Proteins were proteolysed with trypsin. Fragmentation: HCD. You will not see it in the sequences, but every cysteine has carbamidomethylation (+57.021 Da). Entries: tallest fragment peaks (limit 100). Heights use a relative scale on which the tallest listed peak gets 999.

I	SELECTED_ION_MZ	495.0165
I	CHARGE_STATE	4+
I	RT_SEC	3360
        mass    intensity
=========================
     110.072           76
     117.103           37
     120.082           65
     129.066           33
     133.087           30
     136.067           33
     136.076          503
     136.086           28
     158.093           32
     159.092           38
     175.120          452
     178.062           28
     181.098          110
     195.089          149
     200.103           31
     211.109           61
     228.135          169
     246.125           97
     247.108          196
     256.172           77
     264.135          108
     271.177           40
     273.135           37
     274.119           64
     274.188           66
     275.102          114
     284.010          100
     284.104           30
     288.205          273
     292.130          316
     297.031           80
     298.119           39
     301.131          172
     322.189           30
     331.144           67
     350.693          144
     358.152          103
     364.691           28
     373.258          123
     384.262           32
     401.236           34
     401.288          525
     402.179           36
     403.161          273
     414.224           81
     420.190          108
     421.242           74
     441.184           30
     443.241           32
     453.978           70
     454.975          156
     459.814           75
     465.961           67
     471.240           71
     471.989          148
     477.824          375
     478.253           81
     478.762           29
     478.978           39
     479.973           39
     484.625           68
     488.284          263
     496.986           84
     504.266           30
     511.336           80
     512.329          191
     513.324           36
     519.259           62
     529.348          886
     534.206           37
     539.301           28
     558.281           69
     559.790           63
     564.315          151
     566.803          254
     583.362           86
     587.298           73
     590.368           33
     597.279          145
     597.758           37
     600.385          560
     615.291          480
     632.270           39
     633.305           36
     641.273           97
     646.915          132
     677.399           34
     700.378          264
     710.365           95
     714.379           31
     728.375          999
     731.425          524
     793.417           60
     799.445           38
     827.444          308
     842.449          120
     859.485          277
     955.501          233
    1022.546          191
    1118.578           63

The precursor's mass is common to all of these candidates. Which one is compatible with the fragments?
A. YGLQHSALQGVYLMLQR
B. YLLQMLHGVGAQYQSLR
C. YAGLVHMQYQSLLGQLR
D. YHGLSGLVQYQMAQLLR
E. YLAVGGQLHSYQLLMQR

Result: D, YHGLSGLVQYQMAQLLR.

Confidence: high
Peak assignments: y1 175.12 | y2 288.21 | y3 401.29 | y4 529.35 | y5 600.39 | y6 731.43 | y7 859.49 | y8 1022.55 | b2 301.13 | b3 358.15 | b4 471.24 | b6 615.29 | b7 728.38 | b7 2+ 364.69 | b8 827.44 | b8 2+ 414.22 | b9 955.50 | b9 2+ 478.25 | b10 2+ 559.79 | y1-NH3 158.09 | y2-NH3 271.18 | y3-NH3 384.26 | y4-H2O 511.34 | y5-NH3 583.36 | b6-H2O 597.28 | b7-H2O 710.37 | a2 273.14 | a4 443.24 | a6 587.30 | a7 700.38 | a8 799.45 | int HG 195.09 | int AQ 200.10 | int VQ 228.14 | int QY-CO 264.14 | int QY 292.13 | int QMA 331.14 | int QYQ 420.19 | int VQYQ 519.26 | H immonium 110.07 | Y immonium 136.08